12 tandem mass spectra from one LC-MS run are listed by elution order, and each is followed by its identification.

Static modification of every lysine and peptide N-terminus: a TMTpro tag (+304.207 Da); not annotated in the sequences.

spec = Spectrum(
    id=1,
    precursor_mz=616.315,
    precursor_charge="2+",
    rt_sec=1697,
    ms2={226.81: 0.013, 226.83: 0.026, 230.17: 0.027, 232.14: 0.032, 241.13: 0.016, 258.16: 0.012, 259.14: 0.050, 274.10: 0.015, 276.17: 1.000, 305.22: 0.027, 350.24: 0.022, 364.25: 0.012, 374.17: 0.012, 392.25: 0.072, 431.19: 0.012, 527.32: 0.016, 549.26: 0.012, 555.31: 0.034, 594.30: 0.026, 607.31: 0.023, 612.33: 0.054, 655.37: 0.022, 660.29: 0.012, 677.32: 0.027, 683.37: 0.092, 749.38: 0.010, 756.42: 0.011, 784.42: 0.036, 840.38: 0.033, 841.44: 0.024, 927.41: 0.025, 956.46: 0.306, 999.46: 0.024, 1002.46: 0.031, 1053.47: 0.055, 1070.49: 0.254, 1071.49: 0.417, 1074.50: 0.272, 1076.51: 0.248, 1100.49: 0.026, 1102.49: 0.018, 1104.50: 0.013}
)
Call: SYGATGDTR
Estimated confidence: very strong, 99%
Peaks accounted for:
y2: 276.17
y5: 549.26
y7: 677.32
y8: 840.38
b1: 392.25
b2: 555.31
b3: 612.33
b4: 683.37
b5: 784.42
b6: 841.44
b7: 956.46
y2-H2O: 258.16
y2-NH3: 259.14
y3-NH3: 374.17
y4-NH3: 431.19
y7-NH3: 660.29
a1: 364.25
a2: 527.32
a4: 655.37
a5: 756.42
prec-H2O^2+: 607.31
internal-TGD: 274.10
cleaved tag: 305.22

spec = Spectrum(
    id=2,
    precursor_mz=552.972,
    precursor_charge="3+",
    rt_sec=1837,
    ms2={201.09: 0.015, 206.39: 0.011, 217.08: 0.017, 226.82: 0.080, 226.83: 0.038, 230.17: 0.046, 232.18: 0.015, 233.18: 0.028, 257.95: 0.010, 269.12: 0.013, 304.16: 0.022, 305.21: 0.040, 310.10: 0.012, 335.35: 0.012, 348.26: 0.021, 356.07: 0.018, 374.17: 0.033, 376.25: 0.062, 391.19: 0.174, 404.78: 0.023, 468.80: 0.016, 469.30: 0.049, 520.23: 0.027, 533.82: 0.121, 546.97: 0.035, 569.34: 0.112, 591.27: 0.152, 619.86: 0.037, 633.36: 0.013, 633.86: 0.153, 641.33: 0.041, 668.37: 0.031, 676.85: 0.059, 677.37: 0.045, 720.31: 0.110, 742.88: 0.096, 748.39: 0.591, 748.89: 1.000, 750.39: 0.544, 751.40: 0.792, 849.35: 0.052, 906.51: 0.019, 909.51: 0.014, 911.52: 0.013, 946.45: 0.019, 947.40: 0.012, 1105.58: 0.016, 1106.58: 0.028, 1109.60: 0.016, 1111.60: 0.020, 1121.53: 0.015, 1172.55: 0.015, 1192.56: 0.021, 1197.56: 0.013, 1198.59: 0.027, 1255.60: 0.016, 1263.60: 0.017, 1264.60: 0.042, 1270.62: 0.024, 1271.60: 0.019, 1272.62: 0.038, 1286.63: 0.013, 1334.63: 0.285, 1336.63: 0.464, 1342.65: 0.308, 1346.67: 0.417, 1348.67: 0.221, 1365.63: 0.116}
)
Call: AKEEAESER
Estimated confidence: very strong, 99%
Peaks accounted for:
y2: 304.16
y3: 391.19
y4: 520.23
y5: 591.27
y6: 720.31
y7: 849.35
y8^2+: 641.33
b1: 376.25
b2^2+: 404.78
b3^2+: 469.30
b4^2+: 533.82
b5^2+: 569.34
b6^2+: 633.86
b7^2+: 677.37
y3-NH3: 374.17
b7-H2O^2+: 668.37
a1: 348.26
prec-H2O^3+: 546.97
cleaved tag: 305.21

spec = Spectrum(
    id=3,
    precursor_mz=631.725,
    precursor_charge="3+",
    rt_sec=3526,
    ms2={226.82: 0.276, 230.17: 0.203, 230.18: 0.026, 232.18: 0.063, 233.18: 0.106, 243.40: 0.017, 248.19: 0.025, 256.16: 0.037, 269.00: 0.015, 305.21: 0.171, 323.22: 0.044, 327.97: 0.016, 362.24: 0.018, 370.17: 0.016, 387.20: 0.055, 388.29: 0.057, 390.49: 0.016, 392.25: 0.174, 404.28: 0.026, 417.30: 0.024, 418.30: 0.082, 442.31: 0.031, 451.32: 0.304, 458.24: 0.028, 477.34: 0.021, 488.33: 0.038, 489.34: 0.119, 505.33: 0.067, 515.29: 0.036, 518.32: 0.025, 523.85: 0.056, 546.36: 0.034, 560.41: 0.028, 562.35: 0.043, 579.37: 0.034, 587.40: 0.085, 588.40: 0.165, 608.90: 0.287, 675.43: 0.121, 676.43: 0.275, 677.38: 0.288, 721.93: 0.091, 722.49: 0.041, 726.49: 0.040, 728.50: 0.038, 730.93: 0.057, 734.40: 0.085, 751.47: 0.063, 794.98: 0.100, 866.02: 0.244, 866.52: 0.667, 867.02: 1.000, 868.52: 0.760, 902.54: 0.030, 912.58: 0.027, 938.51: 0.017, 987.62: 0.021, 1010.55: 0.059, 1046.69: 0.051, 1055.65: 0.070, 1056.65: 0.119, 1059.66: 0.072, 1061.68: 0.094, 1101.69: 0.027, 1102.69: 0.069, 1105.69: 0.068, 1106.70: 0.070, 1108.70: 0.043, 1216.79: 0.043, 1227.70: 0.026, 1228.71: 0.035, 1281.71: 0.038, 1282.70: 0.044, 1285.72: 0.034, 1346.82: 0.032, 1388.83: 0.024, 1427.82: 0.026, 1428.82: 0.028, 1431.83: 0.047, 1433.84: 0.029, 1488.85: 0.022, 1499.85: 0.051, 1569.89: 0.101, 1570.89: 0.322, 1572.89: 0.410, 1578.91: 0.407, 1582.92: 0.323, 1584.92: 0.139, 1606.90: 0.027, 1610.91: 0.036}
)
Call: SLGDGLYKK
Estimated confidence: very strong, 99%
Peaks accounted for:
y1: 451.32
y2^2+: 442.31
y3: 1046.69
y3^2+: 523.85
y5: 1216.79
y5^2+: 608.90
y7: 1388.83
y8^2+: 751.47
b1: 392.25
b2: 505.33
b3: 562.35
b4: 677.38
b5: 734.40
b7: 1010.55
b8^2+: 721.93
a2: 477.34
cleaved tag: 305.21

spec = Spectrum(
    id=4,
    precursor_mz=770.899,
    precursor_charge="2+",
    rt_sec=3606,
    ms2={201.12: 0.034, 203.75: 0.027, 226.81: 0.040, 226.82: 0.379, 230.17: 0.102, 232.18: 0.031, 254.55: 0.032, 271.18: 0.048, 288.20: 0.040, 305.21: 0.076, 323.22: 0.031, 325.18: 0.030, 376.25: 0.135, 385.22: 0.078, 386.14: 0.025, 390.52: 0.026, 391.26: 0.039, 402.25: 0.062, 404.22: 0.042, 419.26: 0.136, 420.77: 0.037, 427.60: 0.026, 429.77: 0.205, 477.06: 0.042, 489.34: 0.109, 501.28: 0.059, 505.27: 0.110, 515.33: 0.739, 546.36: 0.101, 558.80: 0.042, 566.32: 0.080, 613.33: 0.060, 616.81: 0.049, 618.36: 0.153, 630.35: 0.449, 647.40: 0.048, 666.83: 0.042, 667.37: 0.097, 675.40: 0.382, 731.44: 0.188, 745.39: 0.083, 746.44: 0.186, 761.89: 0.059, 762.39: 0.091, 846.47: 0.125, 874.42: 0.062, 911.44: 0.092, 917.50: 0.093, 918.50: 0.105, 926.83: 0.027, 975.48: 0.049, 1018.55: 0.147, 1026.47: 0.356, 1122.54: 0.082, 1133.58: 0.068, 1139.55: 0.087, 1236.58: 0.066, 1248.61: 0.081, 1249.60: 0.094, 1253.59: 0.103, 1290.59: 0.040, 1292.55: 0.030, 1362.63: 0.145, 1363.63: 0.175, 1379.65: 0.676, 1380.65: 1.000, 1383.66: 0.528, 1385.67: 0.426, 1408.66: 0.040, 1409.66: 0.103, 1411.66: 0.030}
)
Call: NFTEDDINLR
Estimated confidence: very strong, 99%
Peaks accounted for:
y2: 288.20
y3: 402.25
y4: 515.33
y5: 630.35
y6: 745.39
y7: 874.42
y8: 975.48
y9: 1122.54
b1: 419.26
b2: 566.32
b3: 667.37
b5: 911.44
b6: 1026.47
b7: 1139.55
b8: 1253.59
y2-NH3: 271.18
y3-NH3: 385.22
y5-NH3: 613.33
a1: 391.26
prec-H2O^2+: 761.89
prec-NH3^2+: 762.39
cleaved tag: 305.21

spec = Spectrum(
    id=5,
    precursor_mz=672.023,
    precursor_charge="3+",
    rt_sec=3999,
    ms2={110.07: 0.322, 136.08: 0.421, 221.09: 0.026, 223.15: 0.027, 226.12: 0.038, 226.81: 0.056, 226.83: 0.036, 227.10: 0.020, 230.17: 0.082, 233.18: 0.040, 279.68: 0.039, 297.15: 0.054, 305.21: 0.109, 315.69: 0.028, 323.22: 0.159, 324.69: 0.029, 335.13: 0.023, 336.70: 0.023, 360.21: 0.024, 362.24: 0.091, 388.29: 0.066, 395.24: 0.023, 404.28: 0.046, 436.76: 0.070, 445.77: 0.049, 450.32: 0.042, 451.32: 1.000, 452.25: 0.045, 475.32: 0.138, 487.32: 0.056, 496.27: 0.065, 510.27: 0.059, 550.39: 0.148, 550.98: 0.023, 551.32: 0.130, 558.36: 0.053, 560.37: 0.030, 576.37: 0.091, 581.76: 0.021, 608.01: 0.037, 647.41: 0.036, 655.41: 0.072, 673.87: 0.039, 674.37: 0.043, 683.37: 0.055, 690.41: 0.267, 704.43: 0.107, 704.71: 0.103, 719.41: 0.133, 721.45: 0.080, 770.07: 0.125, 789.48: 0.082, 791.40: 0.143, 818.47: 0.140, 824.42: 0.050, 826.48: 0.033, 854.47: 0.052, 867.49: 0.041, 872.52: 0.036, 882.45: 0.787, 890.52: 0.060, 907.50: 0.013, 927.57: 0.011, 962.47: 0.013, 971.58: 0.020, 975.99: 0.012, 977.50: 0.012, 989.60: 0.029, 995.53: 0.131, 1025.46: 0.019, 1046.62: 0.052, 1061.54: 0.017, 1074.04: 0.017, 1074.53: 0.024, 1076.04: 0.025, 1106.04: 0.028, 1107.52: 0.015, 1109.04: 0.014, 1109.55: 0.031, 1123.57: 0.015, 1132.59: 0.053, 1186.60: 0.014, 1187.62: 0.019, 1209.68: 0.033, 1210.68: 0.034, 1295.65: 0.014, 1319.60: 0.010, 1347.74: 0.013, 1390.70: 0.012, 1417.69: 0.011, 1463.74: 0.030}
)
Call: M(+15.99)VPAYHLPQAYTFR
Estimated confidence: strong, 90%
Peaks accounted for:
y7: 882.45
y8: 995.53
y9: 1132.59
y10: 1295.65
y12: 1463.74
b1: 452.25
b2: 551.32
b4: 719.41
b6^2+: 510.27
b2-CH4SO: 487.32
b4-CH4SO: 655.41
b5-CH4SO: 818.47
internal-PQA: 297.15
H immonium: 110.07
Y immonium: 136.08
cleaved tag: 305.21

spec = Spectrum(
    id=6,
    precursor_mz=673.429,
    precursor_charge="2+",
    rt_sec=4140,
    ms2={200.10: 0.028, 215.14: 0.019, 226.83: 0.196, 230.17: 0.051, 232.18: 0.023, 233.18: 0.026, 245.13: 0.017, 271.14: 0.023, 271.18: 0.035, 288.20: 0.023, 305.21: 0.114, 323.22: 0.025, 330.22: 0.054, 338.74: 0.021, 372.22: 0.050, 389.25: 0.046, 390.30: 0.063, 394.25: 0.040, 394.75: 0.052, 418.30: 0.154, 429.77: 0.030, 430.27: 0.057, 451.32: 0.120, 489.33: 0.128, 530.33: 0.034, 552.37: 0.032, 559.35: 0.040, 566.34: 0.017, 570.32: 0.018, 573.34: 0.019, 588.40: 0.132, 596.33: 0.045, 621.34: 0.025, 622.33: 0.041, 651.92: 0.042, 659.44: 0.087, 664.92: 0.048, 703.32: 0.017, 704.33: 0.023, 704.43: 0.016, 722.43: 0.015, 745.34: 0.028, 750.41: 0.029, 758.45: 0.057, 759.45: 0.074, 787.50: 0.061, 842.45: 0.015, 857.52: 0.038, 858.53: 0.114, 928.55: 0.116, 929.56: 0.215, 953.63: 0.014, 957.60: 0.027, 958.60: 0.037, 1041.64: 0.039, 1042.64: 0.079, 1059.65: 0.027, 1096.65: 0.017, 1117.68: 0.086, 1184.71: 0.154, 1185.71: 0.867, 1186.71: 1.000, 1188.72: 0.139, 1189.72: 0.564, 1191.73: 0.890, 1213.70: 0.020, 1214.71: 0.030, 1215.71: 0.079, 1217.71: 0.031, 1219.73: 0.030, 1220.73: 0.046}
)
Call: LAVAQAVTLR
Estimated confidence: very strong, 99%
Peaks accounted for:
y2: 288.20
y3: 389.25
y5: 559.35
y7: 758.45
y8: 857.52
y9: 928.55
b1: 418.30
b2: 489.33
b3: 588.40
b4: 659.44
b5: 787.50
b7: 957.60
y2-NH3: 271.18
y3-NH3: 372.22
a1: 390.30
cleaved tag: 305.21

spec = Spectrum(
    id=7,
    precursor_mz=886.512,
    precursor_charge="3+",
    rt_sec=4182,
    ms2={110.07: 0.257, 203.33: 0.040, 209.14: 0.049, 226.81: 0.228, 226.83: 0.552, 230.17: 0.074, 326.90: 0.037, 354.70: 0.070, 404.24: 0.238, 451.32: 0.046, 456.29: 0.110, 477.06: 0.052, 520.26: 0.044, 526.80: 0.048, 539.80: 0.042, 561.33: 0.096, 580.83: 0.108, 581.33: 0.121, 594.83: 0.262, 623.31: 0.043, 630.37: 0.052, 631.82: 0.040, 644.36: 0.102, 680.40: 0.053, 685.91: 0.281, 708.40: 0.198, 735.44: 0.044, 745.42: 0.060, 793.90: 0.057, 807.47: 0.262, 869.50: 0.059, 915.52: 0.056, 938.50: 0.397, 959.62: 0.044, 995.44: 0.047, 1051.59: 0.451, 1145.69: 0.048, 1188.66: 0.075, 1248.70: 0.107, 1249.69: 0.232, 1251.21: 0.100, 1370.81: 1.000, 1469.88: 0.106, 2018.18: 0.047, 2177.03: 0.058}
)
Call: AGQFVMLHVPQGEAKPALR
Estimated confidence: very strong, 99%
Peaks accounted for:
y4: 456.29
y6: 959.62
y8: 1145.69
y10: 1370.81
y10^2+: 685.91
y11: 1469.88
y11^2+: 735.44
b3: 561.33
b4: 708.40
b5: 807.47
b6: 938.50
b7: 1051.59
b8^2+: 594.83
b9^2+: 644.36
internal-PQGEAK: 915.52
H immonium: 110.07

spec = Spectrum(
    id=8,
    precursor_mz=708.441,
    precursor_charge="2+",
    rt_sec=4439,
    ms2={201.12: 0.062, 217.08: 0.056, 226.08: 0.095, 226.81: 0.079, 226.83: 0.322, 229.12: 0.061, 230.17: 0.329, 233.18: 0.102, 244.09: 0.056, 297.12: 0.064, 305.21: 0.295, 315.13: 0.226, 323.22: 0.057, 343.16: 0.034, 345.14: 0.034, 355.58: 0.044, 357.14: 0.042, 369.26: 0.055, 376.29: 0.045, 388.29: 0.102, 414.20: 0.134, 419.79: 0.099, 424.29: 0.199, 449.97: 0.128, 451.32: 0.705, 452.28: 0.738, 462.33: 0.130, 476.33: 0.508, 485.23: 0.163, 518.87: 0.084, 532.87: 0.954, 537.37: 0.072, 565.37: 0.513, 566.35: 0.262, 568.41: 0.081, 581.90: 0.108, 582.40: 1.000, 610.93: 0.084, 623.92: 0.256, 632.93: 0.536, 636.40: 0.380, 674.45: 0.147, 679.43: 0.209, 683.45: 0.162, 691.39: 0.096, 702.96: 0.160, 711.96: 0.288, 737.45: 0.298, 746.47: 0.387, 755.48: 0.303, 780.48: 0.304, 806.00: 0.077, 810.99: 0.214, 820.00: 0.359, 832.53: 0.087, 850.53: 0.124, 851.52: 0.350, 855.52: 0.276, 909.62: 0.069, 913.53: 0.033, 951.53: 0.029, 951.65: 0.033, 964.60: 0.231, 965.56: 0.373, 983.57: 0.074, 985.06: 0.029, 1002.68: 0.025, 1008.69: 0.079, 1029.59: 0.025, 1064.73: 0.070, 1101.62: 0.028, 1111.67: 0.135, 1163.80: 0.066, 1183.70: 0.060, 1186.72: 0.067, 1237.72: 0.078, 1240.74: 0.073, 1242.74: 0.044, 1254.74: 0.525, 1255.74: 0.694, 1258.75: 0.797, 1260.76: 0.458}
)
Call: FIATLDK
Estimated confidence: very strong, 99%
Peaks accounted for:
y1: 451.32
y2: 566.35
y3: 679.43
y4: 780.48
y5: 851.52
y6: 964.60
b1: 452.28
b2: 565.37
b3: 636.40
b4: 737.45
b5: 850.53
b6: 965.56
b5-H2O: 832.53
a1: 424.29
a2: 537.37
cleaved tag: 305.21

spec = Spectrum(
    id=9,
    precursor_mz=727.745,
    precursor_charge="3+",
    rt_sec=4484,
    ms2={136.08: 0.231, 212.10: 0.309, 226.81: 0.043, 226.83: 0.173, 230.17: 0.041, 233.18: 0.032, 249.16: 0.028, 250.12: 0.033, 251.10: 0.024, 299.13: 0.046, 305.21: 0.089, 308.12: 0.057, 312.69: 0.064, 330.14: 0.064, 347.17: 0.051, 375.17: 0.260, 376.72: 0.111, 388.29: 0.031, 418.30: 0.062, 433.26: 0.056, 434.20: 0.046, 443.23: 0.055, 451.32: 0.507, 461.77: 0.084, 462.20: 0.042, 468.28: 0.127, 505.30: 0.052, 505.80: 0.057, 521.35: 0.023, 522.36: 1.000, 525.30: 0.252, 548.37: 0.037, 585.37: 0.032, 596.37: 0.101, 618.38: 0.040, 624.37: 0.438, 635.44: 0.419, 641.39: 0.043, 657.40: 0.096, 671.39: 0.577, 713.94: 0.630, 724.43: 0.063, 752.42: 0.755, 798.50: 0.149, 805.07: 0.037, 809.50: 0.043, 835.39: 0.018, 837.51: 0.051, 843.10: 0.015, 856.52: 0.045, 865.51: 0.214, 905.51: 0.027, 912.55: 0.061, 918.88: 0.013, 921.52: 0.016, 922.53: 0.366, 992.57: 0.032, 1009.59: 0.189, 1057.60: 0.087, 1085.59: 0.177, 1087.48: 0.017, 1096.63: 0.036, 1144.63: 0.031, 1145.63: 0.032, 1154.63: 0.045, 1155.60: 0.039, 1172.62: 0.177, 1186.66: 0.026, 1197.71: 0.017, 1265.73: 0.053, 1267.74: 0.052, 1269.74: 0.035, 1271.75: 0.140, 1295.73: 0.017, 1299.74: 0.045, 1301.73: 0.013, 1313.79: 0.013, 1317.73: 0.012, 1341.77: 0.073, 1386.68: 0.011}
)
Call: YGVQIGYSPNYLAK
Estimated confidence: very strong, 99%
Peaks accounted for:
y1: 451.32
y2: 522.36
y3: 635.44
y4: 798.50
y5: 912.55
y6: 1009.59
y6^2+: 505.30
y7: 1096.63
b1: 468.28
b2: 525.30
b3: 624.37
b4: 752.42
b5: 865.51
b6: 922.53
b7: 1085.59
b8: 1172.62
y6-NH3: 992.57
b6-NH3: 905.51
b8-NH3: 1155.60
a3: 596.37
a4: 724.43
a5: 837.51
a7: 1057.60
a8: 1144.63
internal-PN: 212.10
internal-YS: 251.10
internal-SPN: 299.13
internal-GYS: 308.12
internal-PNY: 375.17
internal-YSPN: 462.20
Y immonium: 136.08
cleaved tag: 305.21
y6^2+ isotope: 505.80
a8 isotope: 1145.63

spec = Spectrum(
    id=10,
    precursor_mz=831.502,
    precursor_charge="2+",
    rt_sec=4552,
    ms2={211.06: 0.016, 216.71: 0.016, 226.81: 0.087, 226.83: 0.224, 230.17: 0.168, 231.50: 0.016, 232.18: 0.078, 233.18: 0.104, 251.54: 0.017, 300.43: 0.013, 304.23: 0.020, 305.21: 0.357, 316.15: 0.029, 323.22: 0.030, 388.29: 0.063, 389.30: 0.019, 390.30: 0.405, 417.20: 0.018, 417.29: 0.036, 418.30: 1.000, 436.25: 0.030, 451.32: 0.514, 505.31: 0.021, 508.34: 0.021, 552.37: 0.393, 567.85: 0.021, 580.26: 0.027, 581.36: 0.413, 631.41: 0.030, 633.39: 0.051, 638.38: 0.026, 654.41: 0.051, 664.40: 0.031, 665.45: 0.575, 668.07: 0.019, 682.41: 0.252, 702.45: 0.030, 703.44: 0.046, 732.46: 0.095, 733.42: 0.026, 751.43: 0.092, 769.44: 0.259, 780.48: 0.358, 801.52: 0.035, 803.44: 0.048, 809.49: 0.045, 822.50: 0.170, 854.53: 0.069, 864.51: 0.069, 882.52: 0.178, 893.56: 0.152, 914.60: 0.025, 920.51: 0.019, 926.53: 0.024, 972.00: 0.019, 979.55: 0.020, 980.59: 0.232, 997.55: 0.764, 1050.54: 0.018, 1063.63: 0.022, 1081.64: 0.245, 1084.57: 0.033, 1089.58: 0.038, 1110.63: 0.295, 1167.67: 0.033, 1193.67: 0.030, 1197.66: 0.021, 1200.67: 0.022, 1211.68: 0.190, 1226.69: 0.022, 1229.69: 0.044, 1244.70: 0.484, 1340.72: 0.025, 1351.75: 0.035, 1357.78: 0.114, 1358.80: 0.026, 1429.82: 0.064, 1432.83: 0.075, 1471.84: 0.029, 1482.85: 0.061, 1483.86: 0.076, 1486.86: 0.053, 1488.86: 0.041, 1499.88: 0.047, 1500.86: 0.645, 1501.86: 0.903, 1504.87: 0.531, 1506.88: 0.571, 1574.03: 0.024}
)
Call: IYTSLDLTK
Estimated confidence: very strong, 99%
Peaks accounted for:
y1: 451.32
y2: 552.37
y3: 665.45
y4: 780.48
y5: 893.56
y6: 980.59
y7: 1081.64
y8: 1244.70
b1: 418.30
b2: 581.36
b3: 682.41
b4: 769.44
b5: 882.52
b6: 997.55
b7: 1110.63
b8: 1211.68
y7-H2O: 1063.63
y8-H2O: 1226.69
b3-H2O: 664.40
b4-H2O: 751.43
b5-H2O: 864.51
b8-H2O: 1193.67
a1: 390.30
a3: 654.41
a5: 854.53
prec-H2O^2+: 822.50
internal-SLD: 316.15
internal-TSLD: 417.20
cleaved tag: 305.21

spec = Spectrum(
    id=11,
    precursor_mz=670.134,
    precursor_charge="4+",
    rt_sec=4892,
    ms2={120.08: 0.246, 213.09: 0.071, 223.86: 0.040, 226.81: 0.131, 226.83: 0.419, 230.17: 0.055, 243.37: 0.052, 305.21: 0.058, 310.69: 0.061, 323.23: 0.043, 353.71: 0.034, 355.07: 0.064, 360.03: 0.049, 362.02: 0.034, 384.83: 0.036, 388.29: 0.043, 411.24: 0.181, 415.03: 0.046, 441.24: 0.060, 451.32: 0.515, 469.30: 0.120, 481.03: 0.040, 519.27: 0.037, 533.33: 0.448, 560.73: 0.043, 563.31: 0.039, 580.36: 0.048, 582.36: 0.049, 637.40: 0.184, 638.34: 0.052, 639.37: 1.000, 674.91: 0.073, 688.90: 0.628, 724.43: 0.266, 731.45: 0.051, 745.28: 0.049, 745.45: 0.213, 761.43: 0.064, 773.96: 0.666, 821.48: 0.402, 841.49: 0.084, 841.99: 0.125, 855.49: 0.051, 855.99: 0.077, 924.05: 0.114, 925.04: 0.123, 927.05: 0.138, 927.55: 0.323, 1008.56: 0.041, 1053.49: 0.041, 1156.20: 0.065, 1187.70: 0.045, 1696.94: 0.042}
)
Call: KAEQPDVIGYFPSWK
Estimated confidence: very strong, 99%
Peaks accounted for:
y1: 451.32
y2: 637.40
y3: 724.43
y4: 821.48
y4^2+: 411.24
b3^2+: 469.30
b4^2+: 533.33
b6^2+: 639.37
b7^2+: 688.90
b8^2+: 745.45
b9^2+: 773.96
b10^2+: 855.49
y2-NH3^2+: 310.69
internal-PD: 213.09
F immonium: 120.08
cleaved tag: 305.21
b10^2+ isotope: 855.99

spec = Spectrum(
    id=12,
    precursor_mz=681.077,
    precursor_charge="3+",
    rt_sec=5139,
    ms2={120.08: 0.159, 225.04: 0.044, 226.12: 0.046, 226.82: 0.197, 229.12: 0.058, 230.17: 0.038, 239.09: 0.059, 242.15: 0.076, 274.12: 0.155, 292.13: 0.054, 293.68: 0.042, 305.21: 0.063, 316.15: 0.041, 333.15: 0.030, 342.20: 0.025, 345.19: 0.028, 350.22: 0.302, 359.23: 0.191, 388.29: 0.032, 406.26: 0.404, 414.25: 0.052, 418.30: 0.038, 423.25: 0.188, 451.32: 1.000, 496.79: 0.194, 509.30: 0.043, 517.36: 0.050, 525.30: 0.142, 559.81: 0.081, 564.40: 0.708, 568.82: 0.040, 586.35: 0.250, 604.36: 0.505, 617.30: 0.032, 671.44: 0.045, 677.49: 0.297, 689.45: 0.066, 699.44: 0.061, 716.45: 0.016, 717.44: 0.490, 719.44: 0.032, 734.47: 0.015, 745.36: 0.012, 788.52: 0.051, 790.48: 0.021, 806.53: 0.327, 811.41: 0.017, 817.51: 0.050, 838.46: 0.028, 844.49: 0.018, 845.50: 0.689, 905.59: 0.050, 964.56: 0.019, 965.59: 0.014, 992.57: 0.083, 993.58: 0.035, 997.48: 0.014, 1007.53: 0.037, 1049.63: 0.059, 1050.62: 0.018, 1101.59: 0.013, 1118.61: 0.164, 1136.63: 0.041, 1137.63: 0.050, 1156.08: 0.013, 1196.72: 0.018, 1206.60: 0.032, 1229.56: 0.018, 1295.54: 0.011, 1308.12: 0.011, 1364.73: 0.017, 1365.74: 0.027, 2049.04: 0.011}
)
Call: TPTLQFGSVELLK
Estimated confidence: very strong, 99%
Peaks accounted for:
y1: 451.32
y2: 564.40
y3: 677.49
y4: 806.53
y5: 905.59
y8: 1196.72
b1: 406.26
b3: 604.36
b4: 717.44
b5: 845.50
b6: 992.57
b8: 1136.63
b10: 1364.73
y4-H2O: 788.52
b3-H2O: 586.35
b4-H2O: 699.44
b8-H2O: 1118.61
a4: 689.45
a5: 817.51
internal-VE: 229.12
internal-LQ: 242.15
internal-FGS-H2O: 274.12
internal-FGS: 292.13
internal-SVE: 316.15
internal-QFG: 333.15
internal-VEL: 342.20
F immonium: 120.08
cleaved tag: 305.21
b8 isotope: 1137.63
b10 isotope: 1365.74

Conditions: This one is from Bdellovibrio bacteriovorus HD100. Digestion enzyme: trypsin. Note that the instrument was Orbitrap Fusion Lumos.